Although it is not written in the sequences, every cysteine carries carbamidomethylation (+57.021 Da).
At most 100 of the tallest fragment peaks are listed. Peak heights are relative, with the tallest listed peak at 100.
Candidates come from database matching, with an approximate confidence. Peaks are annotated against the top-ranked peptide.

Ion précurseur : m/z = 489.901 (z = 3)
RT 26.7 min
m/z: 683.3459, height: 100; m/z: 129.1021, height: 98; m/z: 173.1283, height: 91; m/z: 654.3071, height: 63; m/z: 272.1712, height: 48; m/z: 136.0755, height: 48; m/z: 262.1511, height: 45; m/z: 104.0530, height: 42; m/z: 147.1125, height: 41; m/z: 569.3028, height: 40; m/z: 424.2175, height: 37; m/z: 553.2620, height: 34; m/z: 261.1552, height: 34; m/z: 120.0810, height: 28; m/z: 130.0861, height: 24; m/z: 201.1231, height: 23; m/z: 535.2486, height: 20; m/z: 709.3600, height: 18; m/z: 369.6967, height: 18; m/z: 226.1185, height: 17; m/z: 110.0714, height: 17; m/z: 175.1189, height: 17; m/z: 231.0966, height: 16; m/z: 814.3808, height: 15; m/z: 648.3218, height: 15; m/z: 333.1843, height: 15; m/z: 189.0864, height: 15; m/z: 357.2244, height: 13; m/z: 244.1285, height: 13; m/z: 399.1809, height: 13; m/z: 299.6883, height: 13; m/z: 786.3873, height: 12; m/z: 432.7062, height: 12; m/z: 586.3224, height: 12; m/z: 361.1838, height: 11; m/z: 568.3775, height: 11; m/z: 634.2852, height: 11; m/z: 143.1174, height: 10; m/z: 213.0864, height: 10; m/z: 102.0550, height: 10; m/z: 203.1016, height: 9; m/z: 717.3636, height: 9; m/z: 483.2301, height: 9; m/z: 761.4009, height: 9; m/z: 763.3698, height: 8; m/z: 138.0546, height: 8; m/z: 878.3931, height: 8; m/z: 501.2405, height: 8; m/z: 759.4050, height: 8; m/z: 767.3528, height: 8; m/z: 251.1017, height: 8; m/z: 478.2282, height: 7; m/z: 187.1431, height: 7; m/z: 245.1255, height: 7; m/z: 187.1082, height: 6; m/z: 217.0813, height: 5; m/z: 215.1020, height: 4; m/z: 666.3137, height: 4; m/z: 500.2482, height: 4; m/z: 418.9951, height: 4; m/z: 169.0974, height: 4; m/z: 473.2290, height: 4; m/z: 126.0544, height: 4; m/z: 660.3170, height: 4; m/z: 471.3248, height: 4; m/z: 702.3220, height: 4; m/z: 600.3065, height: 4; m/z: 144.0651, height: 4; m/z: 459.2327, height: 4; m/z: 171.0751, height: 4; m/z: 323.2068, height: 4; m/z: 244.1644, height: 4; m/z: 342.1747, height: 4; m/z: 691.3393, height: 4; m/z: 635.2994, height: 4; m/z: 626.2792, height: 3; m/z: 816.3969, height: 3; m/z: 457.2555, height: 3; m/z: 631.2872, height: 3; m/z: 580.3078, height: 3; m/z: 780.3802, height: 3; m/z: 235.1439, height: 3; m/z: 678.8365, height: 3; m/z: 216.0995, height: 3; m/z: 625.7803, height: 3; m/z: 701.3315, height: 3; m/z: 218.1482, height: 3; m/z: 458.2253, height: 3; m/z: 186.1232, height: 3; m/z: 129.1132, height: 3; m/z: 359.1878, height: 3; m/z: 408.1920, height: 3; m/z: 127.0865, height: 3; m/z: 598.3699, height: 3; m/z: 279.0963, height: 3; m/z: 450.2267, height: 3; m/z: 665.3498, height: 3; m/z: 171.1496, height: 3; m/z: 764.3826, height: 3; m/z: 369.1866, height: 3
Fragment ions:
b6: 683.3459
y1-H2O: 129.1021
a2: 173.1283
y5: 654.3071
immonium Y: 136.0755
immonium M: 104.0530
y1: 147.1125
b5: 569.3028
y3: 424.2175
y4: 553.2620
y2: 261.1552
y1-NH3: 130.0861
b2: 201.1231
y4-H2O: 535.2486
int TE: 231.0966
b7: 814.3808
b3: 357.2244
y2-NH3: 244.1285
b7-NH3++: 399.1809
a7: 786.3873
y10++: 634.2852
int PD: 213.0864
immonium E: 102.0550
int TE-CO: 203.1016
int RPDN: 483.2301
b6-NH3: 666.3137
b6++: 342.1747
y10-NH3++ iso1: 626.2792
y10-NH3++: 625.7803
b8++: 458.2253
immonium R: 129.1132
int RPD: 369.1866
Shortlist:
#1 SIRPDNMTEYNK 99%
Modified residues: none
Formula: C61H98N18O22S
Bond coverage: 9 of 11
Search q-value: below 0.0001
From protein: Histone deacetylase (A0A7M6UDB5)
Species: Nasonia vitripennis
Residues the ladder does not order: S1-I2, P4-D5
Another precursor seems to contribute: VDYVNDPR [z=2] - y1 175.1189, b2 215.1020, y2 272.1712, y4 501.2405, y5 600.3065, y6 763.3698, y7 878.3931

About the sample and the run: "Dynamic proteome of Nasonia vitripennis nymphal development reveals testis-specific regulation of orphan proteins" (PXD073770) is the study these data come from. Species of origin: Nasonia vitripennis. The digesting enzyme was trypsin. Instrument of acquisition: Q Exactive HF.